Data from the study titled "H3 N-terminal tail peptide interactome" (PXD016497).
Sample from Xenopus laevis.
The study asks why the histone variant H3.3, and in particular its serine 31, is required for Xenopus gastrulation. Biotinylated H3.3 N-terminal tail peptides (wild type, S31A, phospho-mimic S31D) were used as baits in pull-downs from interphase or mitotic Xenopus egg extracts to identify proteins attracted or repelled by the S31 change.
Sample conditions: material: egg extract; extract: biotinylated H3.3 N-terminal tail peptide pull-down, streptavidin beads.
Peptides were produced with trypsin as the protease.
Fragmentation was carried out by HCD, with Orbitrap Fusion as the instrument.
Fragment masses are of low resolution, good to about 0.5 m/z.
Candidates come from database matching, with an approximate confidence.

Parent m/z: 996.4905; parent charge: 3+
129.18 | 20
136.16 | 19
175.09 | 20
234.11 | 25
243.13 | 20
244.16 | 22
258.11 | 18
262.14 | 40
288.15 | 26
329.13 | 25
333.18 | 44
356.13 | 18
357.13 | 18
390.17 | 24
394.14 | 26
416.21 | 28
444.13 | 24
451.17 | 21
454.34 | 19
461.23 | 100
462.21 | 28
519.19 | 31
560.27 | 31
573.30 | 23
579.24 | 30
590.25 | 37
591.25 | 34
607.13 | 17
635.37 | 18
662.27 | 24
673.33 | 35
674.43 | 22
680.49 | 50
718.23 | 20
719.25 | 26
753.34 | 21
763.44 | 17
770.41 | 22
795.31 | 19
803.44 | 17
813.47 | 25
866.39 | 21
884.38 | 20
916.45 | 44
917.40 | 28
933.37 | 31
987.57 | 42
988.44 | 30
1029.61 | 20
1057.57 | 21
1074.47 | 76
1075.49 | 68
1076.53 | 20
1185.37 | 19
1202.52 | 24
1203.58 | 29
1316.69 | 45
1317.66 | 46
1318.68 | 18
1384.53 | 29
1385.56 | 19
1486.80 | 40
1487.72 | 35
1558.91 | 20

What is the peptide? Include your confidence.
NFQEAQSQLNQAAAGLNQSANELVQASR
Posterior probability: 0.99

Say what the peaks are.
{"175.09": "y1+", "234.11": "a2+", "244.16": "y2-H2O+ or b2-H2O+", "262.14": "y2+ or b2+", "333.18": "y3+", "390.17": "b3+", "444.13": "y4-NH3+", "461.23": "y4+", "462.21": "y4+ iso1", "519.19": "b4+", "560.27": "y5+", "573.30": "b5-NH3+", "590.25": "b5+", "673.33": "y6+", "680.49": "b12++", "718.23": "b6+", "770.41": "y15-H2O++", "884.38": "b17-H2O++", "916.45": "y8+", "917.40": "y8+ iso1", "933.37": "b8+", "987.57": "y9+", "988.44": "y9+ iso1", "1057.57": "y10-NH3+", "1074.47": "y10+", "1202.52": "y11+", "1316.69": "y12+", "1317.66": "y12+ iso1", "1486.80": "y14+", "1487.72": "y14+ iso1"}

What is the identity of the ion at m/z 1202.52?
m/z 1202.52 is due to y11+, that is, the last 11 residues (QSANELVQASR), charge 1+.

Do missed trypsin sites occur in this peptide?
No site was missed.